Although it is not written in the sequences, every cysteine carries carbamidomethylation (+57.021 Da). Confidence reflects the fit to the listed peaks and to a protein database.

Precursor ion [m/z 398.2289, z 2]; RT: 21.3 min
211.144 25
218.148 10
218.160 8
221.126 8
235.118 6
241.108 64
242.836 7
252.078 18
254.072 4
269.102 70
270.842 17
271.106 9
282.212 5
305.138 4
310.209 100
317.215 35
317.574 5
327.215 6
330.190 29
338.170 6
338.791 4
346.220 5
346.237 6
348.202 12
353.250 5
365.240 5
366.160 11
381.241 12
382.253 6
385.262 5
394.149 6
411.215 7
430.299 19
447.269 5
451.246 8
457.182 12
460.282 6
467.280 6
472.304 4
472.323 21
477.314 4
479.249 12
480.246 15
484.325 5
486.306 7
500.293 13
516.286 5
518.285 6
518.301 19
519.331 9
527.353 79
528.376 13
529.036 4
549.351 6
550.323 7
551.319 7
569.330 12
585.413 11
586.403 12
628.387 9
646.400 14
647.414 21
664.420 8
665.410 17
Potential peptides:
  MHPLVAK 95%
Modified residues: none | Chemical formula: C36H62N10O8S | Theoretical neutral mass: 794.4473 Da | Error: -5.1 ppm | Species: Caulobacter vibrioides | Neutral mass: 794.443 Da | Cleavage: one end was not made by the enzyme
Interpreted peaks:
internal-PLV: 310.209
y5: 527.353
b2: 269.102
a2: 241.108
y3: 317.215
y4: 430.299
b4: 479.249
internal-HPL: 348.202
b3: 366.160
y2: 218.148
y6: 664.420
a4: 451.246
a3: 338.170
internal-HPLV: 447.269

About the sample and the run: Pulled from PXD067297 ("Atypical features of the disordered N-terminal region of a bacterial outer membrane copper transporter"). The sample was taken from Caulobacter vibrioides NA1000. Recorded for this sample: strain: NA1000; medium: PYE. Digestion was done with trypsin. The instrument in this experiment was timsTOF Pro.